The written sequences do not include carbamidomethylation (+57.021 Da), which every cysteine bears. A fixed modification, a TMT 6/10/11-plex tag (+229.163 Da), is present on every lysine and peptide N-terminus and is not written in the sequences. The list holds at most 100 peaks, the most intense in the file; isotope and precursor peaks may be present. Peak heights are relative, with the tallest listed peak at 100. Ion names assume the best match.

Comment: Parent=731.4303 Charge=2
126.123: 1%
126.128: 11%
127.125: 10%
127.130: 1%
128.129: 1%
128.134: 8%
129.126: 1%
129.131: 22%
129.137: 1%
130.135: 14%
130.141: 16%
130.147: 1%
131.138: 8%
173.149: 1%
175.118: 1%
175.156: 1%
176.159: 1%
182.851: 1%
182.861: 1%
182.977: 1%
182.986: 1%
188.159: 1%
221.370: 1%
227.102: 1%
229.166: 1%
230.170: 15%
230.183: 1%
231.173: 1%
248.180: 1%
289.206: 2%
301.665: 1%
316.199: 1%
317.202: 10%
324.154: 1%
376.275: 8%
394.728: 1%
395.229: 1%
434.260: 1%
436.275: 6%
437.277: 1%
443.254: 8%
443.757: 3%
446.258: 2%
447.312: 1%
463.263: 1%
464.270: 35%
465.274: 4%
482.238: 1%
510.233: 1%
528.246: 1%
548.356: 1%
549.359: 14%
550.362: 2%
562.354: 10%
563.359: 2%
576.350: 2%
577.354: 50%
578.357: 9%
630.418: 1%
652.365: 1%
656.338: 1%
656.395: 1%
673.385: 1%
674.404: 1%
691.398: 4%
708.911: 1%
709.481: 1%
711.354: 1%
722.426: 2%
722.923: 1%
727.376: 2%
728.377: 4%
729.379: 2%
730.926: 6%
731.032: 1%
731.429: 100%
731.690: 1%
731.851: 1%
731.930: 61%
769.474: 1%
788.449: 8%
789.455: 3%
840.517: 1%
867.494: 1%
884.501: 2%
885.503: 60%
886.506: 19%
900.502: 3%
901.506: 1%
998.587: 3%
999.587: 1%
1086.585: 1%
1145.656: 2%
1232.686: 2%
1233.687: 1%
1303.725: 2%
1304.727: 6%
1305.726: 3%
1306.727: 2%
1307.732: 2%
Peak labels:
376.275 → y1 +K
562.354 → y2 +W
691.398 → y3 +E
788.449 → y4 +P
394.728 → y4++
885.503 → y5 +P
443.254 → y5++
998.587 → y6 +I
1145.656 → y7 +F
317.202 → b1 +S
464.270 → b2 +F
577.354 → b3 +I
674.404 → b4 +P
900.502 → b6 +PE
1086.585 → b7 +W
673.385 → y3-H2O
867.494 → y5-H2O
446.258 → b2-H2O
656.395 → b4-H2O
289.206 → a1
436.275 → a2
549.359 → a3
722.426 → prec-H2O++
731.429 → prec++
227.102 → internal-PE
324.154 → internal-PPE
510.233 → internal-PPEW
230.170 → tag ion
126.123 → reporter
126.128 → reporter
127.125 → reporter
127.130 → reporter
128.129 → reporter
128.134 → reporter
129.126 → reporter
129.131 → reporter
129.137 → reporter
130.135 → reporter
130.141 → reporter
130.147 → reporter
131.138 → reporter
231.173 → tag ion isotope
395.229 → y4++ isotope
437.277 → a2 isotope
443.757 → y5++ isotope
465.274 → b2 isotope
550.362 → a3 isotope
563.359 → y2 isotope
578.357 → b3 isotope
722.923 → prec-H2O++ isotope
731.930 → prec++ isotope
789.455 → y4 isotope
886.506 → y5 isotope
901.506 → b6 isotope
999.587 → y6 isotope
Hits: {"SFIPPEWK": "almost certain, 99%"}
Modified residues: only the fixed ones
Chemical formula: C66[13C]8H110N12[15N]2O16
Theoretical neutral mass: 1460.8433 Da
Mass error: +1.9 ppm
Share of listed intensity explained: 91%
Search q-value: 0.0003
Observed mass: 1460.846 Da

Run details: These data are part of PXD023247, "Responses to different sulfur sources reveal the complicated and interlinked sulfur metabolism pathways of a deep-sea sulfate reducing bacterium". Taxonomy: Oceanidesulfovibrio marinus. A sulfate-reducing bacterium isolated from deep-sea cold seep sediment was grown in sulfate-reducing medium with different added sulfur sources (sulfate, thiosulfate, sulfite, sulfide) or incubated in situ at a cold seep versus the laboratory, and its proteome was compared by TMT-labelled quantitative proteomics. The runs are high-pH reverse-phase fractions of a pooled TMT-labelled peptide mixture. The sample: run type: fraction series; strain: CS1; material: cells. Digestion was done with trypsin. Which instrument and fragmentation? Q Exactive Plus and HCD.